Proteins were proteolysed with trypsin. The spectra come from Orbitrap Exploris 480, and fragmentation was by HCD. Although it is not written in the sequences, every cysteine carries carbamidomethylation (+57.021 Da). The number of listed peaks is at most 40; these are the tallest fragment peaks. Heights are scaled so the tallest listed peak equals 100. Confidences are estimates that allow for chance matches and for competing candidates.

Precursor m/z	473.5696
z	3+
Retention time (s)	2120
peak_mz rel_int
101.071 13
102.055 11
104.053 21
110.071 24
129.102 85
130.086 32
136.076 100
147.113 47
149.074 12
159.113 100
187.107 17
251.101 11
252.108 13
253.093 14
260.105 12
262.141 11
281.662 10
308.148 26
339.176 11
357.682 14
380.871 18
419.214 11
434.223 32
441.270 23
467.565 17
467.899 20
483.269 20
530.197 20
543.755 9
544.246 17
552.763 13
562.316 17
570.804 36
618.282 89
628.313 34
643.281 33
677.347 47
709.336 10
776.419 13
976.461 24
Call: YDHNLVDKSAEK
Est. probability: 99%
Modifications: none; Formula: C61H95N17O22; Calculated monoisotopic mass: 1417.6838 Da; Mass error: +2.3 ppm; Explained intensity: 60%; Bond coverage: 8 of 11; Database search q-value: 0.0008; Source protein: Small ribosomal subunit protein uS10 (rpsJ, Q8A475); Specificity: one end was not made by the enzyme; Stretches of unproven order: H3-N4, S9-E11
Matched peaks:
136.08: imm Y
129.10: y1-H2O
677.35: y6
147.11: y1
570.80: y10²⁺
628.31: y11²⁺
643.28: b5
434.22: y4
130.09: y1-NH3
110.07: imm H
530.20: b4
467.90: parent-H2O³⁺ 13C
380.87: y10³⁺
467.57: parent-H2O³⁺
562.32: y5
253.09: int. DH
776.42: y7
252.11: int. HN
251.10: a2
102.06: imm E
339.18: y6²⁺
419.21: y11³⁺
281.66: y5²⁺